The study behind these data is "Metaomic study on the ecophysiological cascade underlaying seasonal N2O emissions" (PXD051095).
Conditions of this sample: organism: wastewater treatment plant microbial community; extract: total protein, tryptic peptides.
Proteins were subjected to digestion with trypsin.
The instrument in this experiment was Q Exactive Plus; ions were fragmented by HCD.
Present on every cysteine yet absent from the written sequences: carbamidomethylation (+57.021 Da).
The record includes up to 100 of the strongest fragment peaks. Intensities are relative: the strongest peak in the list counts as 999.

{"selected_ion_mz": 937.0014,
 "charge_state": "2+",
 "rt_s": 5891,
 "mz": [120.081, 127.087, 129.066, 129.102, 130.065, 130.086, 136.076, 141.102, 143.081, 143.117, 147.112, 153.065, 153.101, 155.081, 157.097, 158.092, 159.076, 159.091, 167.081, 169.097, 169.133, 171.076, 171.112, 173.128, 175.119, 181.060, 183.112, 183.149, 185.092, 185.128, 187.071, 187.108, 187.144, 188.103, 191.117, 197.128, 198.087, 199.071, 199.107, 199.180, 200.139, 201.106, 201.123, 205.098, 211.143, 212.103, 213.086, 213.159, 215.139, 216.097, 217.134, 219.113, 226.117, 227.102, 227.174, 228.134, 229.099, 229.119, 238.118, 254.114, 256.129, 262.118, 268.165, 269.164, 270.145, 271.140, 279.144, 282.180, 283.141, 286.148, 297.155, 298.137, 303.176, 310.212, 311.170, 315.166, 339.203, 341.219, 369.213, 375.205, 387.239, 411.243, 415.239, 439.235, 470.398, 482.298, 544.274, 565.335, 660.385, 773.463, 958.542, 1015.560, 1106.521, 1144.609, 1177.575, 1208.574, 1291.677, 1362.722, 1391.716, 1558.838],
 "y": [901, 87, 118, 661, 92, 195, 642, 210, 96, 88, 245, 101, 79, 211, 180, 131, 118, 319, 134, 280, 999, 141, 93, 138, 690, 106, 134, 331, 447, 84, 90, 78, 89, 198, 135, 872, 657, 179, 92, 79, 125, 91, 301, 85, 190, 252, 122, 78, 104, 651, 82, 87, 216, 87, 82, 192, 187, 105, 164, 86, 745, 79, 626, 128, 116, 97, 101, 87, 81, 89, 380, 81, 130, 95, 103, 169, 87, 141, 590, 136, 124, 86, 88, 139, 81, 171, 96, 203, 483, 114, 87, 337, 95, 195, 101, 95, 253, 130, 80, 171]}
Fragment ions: y1+ +R at 175.119; y2+ +Q at 303.176; y5+ +PLF at 660.385; y6+ +L at 773.463; y8+ +GQ at 958.542; y9+ +G at 1015.560; y10+ +E at 1144.609; y11+ +F at 1291.677; y12+ +A at 1362.722; y14+ +PV at 1558.838; b2+ +NT at 216.097; b3+ +V at 315.166; y1-NH3+ at 158.092; y2-NH3+ at 286.148; b2-H2O+ at 198.087; b2-NH3+ at 199.071; b3-H2O+ at 297.155; b3-NH3+ at 298.137; a2+ at 188.103; int. PVA at 268.165; int. QLP at 339.203; int. PVAFE at 544.274; Imm-F at 120.081
Peptide call: NTVPVAFEGGQLPLFQR 99%
Mods: none | Chemical formula: C86H133N23O24 | Precursor error: -0.6 ppm | Protein match: Large ribosomal subunit protein uL15 (rplO, R4Z6S1) | Protein positions: 42-58 | Observed mass: 1871.988 Da